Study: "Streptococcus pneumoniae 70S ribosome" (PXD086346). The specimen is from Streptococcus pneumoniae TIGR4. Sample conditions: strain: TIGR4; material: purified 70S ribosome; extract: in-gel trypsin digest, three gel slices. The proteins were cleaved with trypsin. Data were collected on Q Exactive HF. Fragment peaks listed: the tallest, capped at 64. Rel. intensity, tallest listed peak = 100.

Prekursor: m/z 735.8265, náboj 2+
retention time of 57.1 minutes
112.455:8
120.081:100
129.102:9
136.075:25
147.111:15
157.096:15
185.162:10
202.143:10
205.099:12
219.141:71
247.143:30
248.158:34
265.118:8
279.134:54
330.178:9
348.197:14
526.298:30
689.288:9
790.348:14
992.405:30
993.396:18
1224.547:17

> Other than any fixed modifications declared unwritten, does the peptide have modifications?
No, none to report.

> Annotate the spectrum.
120.081 immonium F, 248.158 y2, 992.405 y8, 247.143 b2, 136.075 immonium Y, 147.111 y1, 348.197 b3, 790.348 y6, 330.178 b3-H2O, 129.102 y1-H2O, 265.118 int(TY)

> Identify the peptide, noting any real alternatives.
  VFTMSDTYYDTK, probability 99%